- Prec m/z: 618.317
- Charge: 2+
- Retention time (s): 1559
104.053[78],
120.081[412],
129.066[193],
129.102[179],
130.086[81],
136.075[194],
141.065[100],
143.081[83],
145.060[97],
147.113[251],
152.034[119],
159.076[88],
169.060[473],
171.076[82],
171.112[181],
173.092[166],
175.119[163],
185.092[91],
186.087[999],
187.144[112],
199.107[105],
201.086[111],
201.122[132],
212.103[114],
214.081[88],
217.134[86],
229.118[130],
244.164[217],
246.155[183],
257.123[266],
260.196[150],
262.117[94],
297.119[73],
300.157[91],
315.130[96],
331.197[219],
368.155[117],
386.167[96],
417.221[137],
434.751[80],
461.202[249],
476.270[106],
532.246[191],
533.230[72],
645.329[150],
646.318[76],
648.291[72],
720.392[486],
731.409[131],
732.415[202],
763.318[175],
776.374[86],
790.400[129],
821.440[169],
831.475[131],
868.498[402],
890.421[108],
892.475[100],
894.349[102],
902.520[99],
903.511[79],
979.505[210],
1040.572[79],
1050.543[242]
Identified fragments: 186.087 b2; 720.392 y6; 169.060 b2-NH3; 120.081 imm F; 257.123 b3; 147.113 y1; 461.202 int(PFTD); 1050.543 y10; 979.505 y9; 129.102 y1-H2O; 821.440 y7; 260.196 y2; 476.270 y4; 892.475 y8; 130.086 y1-NH3
Candidates, best first:
- GQASATPFTDIK (0.99)
Modifications: none; Formula: C54H86N14O19; Bonds covered: 8 of 11; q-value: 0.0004; Measured neutral mass: 1234.619 Da; Cleavage: one end was not made by the enzyme; Order not shown by the fragments: G1-Q2, P7-F8, T9-D10

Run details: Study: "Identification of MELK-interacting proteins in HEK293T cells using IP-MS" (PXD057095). Sample origin: Homo sapiens. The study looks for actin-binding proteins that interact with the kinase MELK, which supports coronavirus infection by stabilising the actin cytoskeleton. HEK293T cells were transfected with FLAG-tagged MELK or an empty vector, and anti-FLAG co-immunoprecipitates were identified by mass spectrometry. The protease here was trypsin. Spectra from Q Exactive HF, fragmentation method HCD.